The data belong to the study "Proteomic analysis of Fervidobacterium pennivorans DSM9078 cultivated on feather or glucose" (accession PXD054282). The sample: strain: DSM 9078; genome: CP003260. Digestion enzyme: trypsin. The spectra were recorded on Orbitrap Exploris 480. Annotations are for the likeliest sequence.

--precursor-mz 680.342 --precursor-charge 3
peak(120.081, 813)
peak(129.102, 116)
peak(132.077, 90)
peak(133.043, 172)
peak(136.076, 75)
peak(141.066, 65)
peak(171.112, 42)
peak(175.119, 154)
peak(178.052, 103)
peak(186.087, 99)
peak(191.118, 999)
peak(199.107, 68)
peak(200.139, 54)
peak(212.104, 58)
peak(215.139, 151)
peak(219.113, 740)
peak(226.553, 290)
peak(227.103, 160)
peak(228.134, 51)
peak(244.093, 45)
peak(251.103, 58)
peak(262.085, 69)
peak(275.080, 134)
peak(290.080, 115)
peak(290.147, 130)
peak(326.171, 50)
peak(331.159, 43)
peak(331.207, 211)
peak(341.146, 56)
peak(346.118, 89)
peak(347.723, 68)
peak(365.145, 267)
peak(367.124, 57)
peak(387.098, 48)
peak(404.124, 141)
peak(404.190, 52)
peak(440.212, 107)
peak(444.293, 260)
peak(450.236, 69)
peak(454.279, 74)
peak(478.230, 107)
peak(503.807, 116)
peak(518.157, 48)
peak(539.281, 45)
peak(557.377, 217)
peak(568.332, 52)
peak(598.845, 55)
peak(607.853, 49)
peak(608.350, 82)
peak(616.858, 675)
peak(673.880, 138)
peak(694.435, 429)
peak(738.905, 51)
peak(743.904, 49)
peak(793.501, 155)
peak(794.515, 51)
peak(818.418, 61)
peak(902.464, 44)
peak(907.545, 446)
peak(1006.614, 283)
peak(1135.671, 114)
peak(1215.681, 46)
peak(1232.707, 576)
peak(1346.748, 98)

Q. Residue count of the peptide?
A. Residues: 18.

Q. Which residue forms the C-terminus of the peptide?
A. That is arginine (R).

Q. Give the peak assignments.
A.
- 175.119: y1
- 331.207: y3
- 444.293: y4
- 557.377: y5
- 694.435: y6
- 347.723: y6++
- 793.501: y7
- 907.545: y8
- 454.279: y8++
- 1006.614: y9
- 503.807: y9++
- 1135.671: y10
- 568.332: y10++
- 1232.707: y11
- 616.858: y11++
- 1346.748: y12
- 673.880: y12++
- 818.418: y14++
- 219.113: b2
- 290.147: b3
- 404.190: b4
- 1215.681: y11-NH3
- 607.853: y11-H2O++
- 608.350: y11-NH3++
- 191.118: a2
- 171.112: int. IG
- 186.087: int. AN
- 199.107: int. PE-CO
- 212.104: int. NP
- 227.103: int. PE
- 244.093: int. EN
- 262.085: int. C(cam)E-CO
- 275.080: int. NC(cam)
- 290.080: int. C(cam)E
- 326.171: int. PEV
- 341.146: int. ENP
- 346.118: int. ANC(cam)
- 404.124: int. NC(cam)E
- 440.212: int. NPEV
- 539.281: int. PEVNV
- 120.081: Imm-F
- 133.043: Imm-C(cam)

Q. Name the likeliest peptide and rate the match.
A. AFANC(cam)ENPEVNVHIIGVR
Probability correct: 99%

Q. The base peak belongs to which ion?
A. Ion a2 is the peak at m/z 191.118: the first 2 residues (AF), charge 1+, minus CO.